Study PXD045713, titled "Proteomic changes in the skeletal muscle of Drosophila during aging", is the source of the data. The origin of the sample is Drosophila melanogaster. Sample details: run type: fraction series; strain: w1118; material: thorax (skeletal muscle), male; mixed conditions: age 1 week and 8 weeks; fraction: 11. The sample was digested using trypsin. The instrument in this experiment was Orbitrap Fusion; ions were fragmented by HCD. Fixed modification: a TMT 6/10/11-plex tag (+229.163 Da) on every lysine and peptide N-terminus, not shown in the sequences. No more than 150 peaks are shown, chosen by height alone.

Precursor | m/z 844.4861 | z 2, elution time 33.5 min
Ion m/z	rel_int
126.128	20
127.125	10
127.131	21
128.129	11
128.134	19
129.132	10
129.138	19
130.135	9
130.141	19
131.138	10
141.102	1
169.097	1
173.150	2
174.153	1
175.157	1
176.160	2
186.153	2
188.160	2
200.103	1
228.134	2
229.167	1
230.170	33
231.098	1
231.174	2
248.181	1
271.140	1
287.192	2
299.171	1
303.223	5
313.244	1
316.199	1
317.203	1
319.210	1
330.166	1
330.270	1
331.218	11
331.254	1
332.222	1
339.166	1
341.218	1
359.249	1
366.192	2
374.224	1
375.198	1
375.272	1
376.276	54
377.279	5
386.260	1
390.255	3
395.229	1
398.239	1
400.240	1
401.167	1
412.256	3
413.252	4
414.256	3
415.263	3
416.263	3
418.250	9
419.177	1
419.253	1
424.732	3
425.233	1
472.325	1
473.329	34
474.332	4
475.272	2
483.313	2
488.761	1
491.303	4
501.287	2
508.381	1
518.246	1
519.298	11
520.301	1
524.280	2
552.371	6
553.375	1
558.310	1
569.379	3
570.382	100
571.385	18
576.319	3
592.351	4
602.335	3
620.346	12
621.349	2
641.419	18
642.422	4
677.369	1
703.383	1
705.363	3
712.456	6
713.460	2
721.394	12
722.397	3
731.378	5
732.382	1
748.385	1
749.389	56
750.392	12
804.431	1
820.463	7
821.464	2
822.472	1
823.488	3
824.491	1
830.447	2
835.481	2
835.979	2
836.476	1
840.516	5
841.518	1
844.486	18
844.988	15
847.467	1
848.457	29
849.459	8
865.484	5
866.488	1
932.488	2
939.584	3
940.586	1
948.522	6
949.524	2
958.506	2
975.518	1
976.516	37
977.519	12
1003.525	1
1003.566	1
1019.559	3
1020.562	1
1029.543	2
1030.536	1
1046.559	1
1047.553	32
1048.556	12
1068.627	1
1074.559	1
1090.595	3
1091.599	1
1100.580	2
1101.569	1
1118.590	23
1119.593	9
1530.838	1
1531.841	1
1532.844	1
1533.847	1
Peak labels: tag reporter at 126.128, tag reporter at 127.125, tag reporter at 127.131, tag reporter at 128.129, tag reporter at 128.134, tag reporter at 129.132, tag reporter at 129.138, tag reporter at 130.135, tag reporter at 130.141, tag reporter at 131.138, int AP-CO at 141.102, int AP at 169.097, int QA at 200.103, int VQ at 228.134, whole tag at 230.170, int TE at 231.098, whole tag iso1 at 231.174, int QAA at 271.140, int VQA at 299.171, a1 at 303.223, int TEV at 330.166, b1 at 331.218, b1 iso1 at 332.222, y1-NH3 at 359.249, y1 at 376.276, y1 iso1 at 377.279, a2 at 390.255, b2-H2O at 400.240, b2 at 418.250, int STTE at 419.177, b2 iso1 at 419.253, y2 at 473.329, y2 iso1 at 474.332, a3 at 491.303, b3-H2O at 501.287, b3 at 519.298, b3 iso1 at 520.301, y3-H2O at 552.371, y3-H2O iso1 at 553.375, y3 at 570.382, y3 iso1 at 571.385, a4 at 592.351, b4-H2O at 602.335, b4 at 620.346, b4 iso1 at 621.349, y4 at 641.419, y4 iso1 at 642.422, y5 at 712.456, y5 iso1 at 713.460, a5 at 721.394, a5 iso1 at 722.397, b5-H2O at 731.378, b5-H2O iso1 at 732.382, b5 at 749.389, b5 iso1 at 750.392, a6 at 820.463, a6 iso1 at 821.464, a6 iso2 at 822.472, y6-NH3 at 823.488, y6-NH3 iso1 at 824.491, b6-H2O at 830.447, parent-H2O^2 at 835.481, parent-H2O^2 iso1 at 835.979, parent-H2O^2 iso2 at 836.476, y6 at 840.516, y6 iso1 at 841.518, parent^2 at 844.486, parent^2 iso1 at 844.988, b6 at 848.457, b6 iso1 at 849.459, y7 at 939.584, y7 iso1 at 940.586, a7 at 948.522, a7 iso1 at 949.524, b7-H2O at 958.506, b7 at 976.516, b7 iso1 at 977.519, a8 at 1019.559, a8 iso1 at 1020.562, b8-H2O at 1029.543, b8 at 1047.553, b8 iso1 at 1048.556, y8 at 1068.627, a9 at 1090.595, a9 iso1 at 1091.599, b9-H2O at 1100.580, b9-NH3 at 1101.569, b9 at 1118.590, b9 iso1 at 1119.593
Shortlist:
#1 TSTTEVQAAPPK - near certain
PTMs: only the fixed ones
Matched intensity: 90%
Backbone bonds with an ion: 11 of 11
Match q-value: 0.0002
Measured neutral mass: 1686.958 Da